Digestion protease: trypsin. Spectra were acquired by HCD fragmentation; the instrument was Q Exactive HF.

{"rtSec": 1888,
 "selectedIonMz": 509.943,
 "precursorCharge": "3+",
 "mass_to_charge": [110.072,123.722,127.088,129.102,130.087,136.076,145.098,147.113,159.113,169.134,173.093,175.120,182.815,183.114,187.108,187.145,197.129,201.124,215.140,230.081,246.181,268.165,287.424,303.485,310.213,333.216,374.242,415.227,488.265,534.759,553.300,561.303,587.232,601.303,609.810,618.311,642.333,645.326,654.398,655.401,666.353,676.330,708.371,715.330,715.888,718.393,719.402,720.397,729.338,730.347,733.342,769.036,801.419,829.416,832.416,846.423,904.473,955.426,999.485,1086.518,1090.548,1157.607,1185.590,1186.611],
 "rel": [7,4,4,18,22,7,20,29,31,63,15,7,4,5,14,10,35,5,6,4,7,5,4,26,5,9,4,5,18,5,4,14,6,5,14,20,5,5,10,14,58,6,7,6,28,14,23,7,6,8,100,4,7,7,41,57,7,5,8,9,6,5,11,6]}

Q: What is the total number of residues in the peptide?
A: Length: 14 residues.

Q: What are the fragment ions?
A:
- y1-H2O, 129.102
- y1-NH3, 130.087
- y1, 147.113
- a2, 169.134
- b2, 197.129
- y2, 246.181
- b3, 310.213
- y3, 333.216
- y9 2+, 488.265
- b5, 553.300
- y11-NH3 2+, 601.303
- y11 2+, 609.810
- y12 2+, 666.353
- y13 2+, 715.888
- y10, 1090.548

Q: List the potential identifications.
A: PVIQDNRDGTVSVK, confident, 99%

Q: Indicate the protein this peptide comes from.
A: Filamin-A (cher, Q9VEN1), residues 1381 to 1394 (shared; other genes: 2).

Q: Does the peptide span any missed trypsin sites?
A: 1, after R7.

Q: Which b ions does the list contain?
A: b2, b3 and b5.